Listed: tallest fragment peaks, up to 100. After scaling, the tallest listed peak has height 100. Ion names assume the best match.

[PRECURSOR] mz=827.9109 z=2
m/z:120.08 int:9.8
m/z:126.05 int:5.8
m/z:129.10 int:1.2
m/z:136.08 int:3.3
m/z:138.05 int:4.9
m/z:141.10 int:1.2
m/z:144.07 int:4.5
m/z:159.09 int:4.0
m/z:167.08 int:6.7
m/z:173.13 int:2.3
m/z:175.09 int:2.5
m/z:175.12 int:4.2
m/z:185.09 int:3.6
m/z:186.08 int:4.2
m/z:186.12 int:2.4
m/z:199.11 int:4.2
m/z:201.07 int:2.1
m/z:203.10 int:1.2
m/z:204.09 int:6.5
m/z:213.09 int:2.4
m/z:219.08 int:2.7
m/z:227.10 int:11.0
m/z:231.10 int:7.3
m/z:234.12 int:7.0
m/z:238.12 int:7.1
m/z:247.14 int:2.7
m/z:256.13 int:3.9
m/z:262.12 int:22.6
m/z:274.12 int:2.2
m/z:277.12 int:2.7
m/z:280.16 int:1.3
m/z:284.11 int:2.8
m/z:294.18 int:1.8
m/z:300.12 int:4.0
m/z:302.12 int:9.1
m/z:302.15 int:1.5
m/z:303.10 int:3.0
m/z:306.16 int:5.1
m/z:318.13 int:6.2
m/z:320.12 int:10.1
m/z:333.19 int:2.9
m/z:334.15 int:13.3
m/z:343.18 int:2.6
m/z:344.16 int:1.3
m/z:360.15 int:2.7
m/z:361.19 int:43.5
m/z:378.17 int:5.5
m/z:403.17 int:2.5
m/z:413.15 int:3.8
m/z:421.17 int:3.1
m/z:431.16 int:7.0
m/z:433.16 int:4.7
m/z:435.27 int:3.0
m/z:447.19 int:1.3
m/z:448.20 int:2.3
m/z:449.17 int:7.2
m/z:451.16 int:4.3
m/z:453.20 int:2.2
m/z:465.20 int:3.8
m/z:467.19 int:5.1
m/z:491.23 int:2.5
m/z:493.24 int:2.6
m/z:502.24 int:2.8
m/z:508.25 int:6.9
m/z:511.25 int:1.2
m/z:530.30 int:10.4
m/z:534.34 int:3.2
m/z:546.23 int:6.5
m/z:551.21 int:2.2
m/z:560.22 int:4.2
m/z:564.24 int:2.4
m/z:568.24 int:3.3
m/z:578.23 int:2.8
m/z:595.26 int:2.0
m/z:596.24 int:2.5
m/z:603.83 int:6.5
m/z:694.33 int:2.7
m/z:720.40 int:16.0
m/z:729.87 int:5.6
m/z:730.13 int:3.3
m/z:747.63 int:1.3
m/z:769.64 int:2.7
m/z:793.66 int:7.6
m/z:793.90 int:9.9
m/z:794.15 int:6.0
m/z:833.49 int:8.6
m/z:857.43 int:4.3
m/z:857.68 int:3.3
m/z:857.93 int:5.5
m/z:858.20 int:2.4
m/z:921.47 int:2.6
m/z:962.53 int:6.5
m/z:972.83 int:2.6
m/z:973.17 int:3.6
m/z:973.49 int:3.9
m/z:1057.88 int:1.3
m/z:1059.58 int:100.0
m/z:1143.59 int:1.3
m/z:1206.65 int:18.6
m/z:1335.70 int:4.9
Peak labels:
- 120.08: F immonium
- 175.12: y1
- 201.07: b2-H2O
- 219.08: b2
- 300.12: internal STE-H2O
- 302.12: b3-H2O
- 318.13: internal STE
- 320.12: b3
- 360.15: internal TEF-H2O
- 378.17: internal TEF
- 421.17: a4
- 431.16: b4-H2O
- 435.27: y3
- 449.17: b4
- 465.20: internal STEF
- 530.30: y9++
- 534.34: y4
- 568.24: a5
- 578.23: b5-H2O
- 596.24: b5
- 603.83: y10++
- 720.40: y6
- 833.49: y7
- 962.53: y8
- 1059.58: y9
- 1206.65: y10
- 1335.70: y11
Putative peptide: MSTEFPEIGEVFIR (almost certain, 99%)
Modifications: none; Intensity explained: 44%; Neutral mass: 1653.807 Da; Residues whose order the peaks leave open: M1-S2, G9-E10, F12-I13

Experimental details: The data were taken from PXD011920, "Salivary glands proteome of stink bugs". Comparative proteomics of salivary glands from two phytophagous stink bugs, the invasive brown marmorated stink bug and the native southern green stink bug, to characterise salivary proteins potentially involved in plant-insect interactions. Salivary glands were dissected from mature females of each species and analysed by LC-MS/MS. Sample details: material: salivary glands (mature females); extract: soluble protein, trypsin digest. Protease: trypsin. Which instrument? Q Exactive Plus.